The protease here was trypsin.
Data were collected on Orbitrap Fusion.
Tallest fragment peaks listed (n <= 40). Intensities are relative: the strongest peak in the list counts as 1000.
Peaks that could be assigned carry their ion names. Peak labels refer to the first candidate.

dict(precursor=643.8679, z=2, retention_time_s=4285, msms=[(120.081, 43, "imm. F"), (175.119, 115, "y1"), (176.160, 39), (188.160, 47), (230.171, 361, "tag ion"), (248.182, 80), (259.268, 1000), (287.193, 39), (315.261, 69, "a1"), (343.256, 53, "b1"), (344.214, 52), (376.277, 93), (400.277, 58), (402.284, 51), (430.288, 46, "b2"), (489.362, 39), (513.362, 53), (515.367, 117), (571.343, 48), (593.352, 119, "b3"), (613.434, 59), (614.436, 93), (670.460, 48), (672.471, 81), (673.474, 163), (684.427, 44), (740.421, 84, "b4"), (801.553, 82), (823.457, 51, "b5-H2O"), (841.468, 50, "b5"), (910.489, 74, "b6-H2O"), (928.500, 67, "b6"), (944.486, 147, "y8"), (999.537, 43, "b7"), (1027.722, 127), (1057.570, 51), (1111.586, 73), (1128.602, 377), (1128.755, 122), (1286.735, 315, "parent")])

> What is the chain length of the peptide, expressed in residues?
A total of 9 residues.

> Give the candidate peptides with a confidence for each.
[TMT6plex]-ISYFTSALR
Est. probability: 0.99